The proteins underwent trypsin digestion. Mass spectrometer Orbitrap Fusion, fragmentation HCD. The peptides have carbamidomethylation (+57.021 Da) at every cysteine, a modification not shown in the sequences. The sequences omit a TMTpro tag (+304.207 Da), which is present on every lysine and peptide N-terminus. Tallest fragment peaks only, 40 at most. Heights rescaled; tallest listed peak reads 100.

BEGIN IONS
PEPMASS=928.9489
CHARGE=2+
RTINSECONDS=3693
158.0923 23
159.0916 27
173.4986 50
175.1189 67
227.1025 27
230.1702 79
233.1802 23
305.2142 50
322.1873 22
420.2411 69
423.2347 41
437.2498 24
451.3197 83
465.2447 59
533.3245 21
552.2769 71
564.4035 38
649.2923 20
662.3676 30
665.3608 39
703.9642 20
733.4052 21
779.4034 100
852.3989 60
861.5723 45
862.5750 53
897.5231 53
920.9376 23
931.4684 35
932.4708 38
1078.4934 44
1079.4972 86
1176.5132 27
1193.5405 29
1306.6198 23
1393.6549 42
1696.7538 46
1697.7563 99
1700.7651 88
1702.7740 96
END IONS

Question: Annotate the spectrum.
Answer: y(1)+ 175.1189, y(2)+ 322.1873, y(3)+ 423.2347, y(6)+ 852.3989, y(8)+ 1078.4934, b(1)+ 465.2447, b(2)+ 552.2769, b(3)+ 665.3608, b(4)+ 779.4034, y(1)-NH3+ 158.0923, y(5)-NH3+ 649.2923, a(1)+ 437.2498, W immonium 159.0916, whole tag 305.2142

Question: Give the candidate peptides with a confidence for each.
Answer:
  CSLNPEWNETFR, probability 99%

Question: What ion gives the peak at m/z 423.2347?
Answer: You are looking at y(3)+ at m/z 423.2347, which corresponds to the last 3 residues (TFR), charge 1+.

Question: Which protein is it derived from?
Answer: Protein kinase C beta type (Prkcb, P68403), residues 217 to 228 (other genes whose proteins hold it: 1).

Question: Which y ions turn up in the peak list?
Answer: y1, y2, y3, y6 and y8.

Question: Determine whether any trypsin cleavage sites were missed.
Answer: It has none.